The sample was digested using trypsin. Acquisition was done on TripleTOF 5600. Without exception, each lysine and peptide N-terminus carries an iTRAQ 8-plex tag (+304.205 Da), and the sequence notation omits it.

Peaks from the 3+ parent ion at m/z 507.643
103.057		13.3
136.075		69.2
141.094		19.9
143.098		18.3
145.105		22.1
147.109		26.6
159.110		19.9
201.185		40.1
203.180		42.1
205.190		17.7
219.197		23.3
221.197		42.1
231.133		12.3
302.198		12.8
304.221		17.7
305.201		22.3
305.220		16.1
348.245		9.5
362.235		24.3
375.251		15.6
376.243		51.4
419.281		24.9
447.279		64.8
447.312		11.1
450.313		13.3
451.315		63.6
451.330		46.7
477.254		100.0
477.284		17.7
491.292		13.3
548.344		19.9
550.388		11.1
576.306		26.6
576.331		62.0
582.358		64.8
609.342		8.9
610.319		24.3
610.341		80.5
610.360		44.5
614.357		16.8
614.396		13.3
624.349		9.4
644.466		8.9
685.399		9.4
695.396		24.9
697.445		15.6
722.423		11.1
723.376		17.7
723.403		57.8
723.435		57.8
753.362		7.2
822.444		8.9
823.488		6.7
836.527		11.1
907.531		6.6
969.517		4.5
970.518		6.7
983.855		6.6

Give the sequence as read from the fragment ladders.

The 3+ precursor ion, m/z 507.643, has neutral mass 1519.907 Da.

Series: b; read from: N-terminus; start: a proton (1.007):
b1 376.243: +375.236 = A with the terminal +304.21
b2 447.279: +71.036 = A
b3 610.341: +163.062 = Y
b4 723.435: +113.094 = L/I
b5 836.527: +113.092 = L/I
Remainder from the last b ion to MH+ minus water: 666.38 = residues left unassigned

That gives AAYLL(666.38 Da); these steps do not settle the rest. Leu and Ile weigh the same, so both are written L.

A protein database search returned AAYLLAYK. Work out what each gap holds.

AYK[iTRAQ8plex] weighs 666.401, for the gap of 666.38.
Calculated mass 1519.922 Da; observed 1519.907 Da.

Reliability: high, 99%
Peak identities: 136.08: imm(Y); 348.25: a1; 376.24: b1; 419.28: a2; 447.28: b2; 451.32: y1; 582.36: a3; 610.34: b3; 614.40: y2; 685.40: y3; 723.44: b4; 836.53: b5; 907.53: b6